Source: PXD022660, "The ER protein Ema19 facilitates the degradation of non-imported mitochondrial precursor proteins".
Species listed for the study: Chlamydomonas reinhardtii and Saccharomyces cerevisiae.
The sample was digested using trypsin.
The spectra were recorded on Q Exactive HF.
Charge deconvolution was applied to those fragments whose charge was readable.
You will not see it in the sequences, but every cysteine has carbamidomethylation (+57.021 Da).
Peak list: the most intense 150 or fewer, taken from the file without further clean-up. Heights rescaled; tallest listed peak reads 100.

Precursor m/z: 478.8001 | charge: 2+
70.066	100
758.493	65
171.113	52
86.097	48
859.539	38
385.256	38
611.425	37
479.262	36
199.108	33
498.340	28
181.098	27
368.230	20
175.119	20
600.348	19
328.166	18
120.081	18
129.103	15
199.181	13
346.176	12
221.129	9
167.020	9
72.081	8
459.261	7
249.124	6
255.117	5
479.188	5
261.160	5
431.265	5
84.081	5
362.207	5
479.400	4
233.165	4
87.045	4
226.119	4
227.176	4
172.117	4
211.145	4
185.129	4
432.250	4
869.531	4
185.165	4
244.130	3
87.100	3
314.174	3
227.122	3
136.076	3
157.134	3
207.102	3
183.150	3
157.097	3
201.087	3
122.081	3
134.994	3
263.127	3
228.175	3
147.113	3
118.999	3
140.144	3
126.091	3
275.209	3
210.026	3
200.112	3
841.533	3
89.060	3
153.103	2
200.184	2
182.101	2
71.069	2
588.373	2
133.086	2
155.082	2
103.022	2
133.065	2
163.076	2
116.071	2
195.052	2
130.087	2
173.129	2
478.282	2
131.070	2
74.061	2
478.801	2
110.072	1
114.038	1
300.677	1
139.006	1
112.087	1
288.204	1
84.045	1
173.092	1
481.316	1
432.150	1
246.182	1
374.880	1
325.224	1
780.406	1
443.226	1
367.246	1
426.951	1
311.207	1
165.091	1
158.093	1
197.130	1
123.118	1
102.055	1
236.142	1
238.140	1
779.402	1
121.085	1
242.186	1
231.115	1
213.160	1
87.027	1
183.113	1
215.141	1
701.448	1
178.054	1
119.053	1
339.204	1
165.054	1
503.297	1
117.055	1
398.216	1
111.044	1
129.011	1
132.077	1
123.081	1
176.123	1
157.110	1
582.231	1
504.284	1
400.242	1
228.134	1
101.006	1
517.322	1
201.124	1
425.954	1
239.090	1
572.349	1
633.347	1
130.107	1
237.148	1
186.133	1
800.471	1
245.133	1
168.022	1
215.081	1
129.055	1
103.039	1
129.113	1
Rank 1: PTFLIPLR (confident)
PTMs: none; Molecular formula: C47H77N11O10; Mass error: +0.2 ppm; Share of listed intensity explained: 71%; Cleavages seen: 7 of 7; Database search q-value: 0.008; Source protein: Efficient mitochondria targeting-associated protein 19 (EMA19, Q12155); Precursor neutral mass: 955.586 Da; Order not fixed by the main ion series: none
Assigned peaks: y1 = 175.119, y2 = 288.204, y3 = 385.256, y4 = 498.340, y5 = 611.425, y6 = 758.493, y7 = 859.539, b2 = 199.108, b3 = 346.176, b4 = 459.261, b5 = 572.349, y1-H2O = 157.110, y1-NH3 = 158.093, y3-H2O = 367.246, y3-NH3 = 368.230, y4-NH3 = 481.316, y7-H2O = 841.533, b2-H2O = 181.098, b3-H2O = 328.166, a2 = 171.113, a4 = 431.265, precursor++ = 478.801, internal IP-CO = 183.150, internal LI-CO = 199.181, internal IP = 211.145, internal TF-CO = 221.129, internal LI = 227.176, internal TF-H2O = 231.115, internal FL-CO = 233.165, internal TF = 249.124, internal FL = 261.160, internal TFL = 362.207, immonium P = 70.066, immonium T = 74.061, immonium L/I = 86.097, immonium R-NH3 = 112.087, immonium F = 120.081, immonium R = 129.113, immonium P M+1 = 71.069, immonium L/I M+1 = 87.100, immonium F M+1 = 121.085, a2 M+1 = 172.117, y1 M+1 = 176.123, b2-H2O M+1 = 182.101, b2 M+1 = 200.112, internal LI-CO M+1 = 200.184